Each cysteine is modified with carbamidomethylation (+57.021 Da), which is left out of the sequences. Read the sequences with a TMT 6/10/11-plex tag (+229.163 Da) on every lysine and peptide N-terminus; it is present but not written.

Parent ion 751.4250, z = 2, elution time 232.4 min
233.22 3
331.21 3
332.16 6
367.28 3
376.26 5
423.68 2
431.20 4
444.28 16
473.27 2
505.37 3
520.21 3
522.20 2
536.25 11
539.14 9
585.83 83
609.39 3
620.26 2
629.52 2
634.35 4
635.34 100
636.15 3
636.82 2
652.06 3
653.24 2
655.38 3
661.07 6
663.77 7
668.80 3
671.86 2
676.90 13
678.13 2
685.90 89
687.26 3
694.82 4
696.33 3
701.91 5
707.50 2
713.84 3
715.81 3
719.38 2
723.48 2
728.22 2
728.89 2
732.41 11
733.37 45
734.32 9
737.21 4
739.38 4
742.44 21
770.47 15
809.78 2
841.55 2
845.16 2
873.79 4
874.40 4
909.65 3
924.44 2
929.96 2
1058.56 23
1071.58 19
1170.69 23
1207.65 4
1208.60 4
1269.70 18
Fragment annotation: 233.22 [y2]; 331.21 [b1]; 332.16 [y3]; 431.20 [y4]; 444.28 [b2]; 635.34 [y6]; 636.15 [y6 isotope]; 655.38 [b4]; 732.41 [y7]; 770.47 [b5]; 924.44 [b7]; 1058.56 [y10]; 1071.58 [b8]; 1170.69 [b9]; 1269.70 [b10]
ID: TIPNDPGFVVTL 99%
Formula: C67[13C]4H113N14[15N]O20
Precursor error: -2.4 ppm
Matched intensity: 38%
Bond coverage: 9 of 11
From protein: Ubiquitin carboxyl-terminal hydrolase 7 (Usp7, Q4VSI4)
Species: Rattus norvegicus
Precursor neutral mass: 1500.835 Da

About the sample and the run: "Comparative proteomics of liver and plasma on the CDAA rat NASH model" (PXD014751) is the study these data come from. Sample origin: Rattus norvegicus. The sample: strain: Han Wistar (RjHan:WI); time: 12 weeks on diet; diet: CDAA and CSAA animals mixed in one TMT plex. The protease used was trypsin. Acquired on Orbitrap Fusion Lumos with CID. The fragment scans are low resolution (about ±0.5 m/z).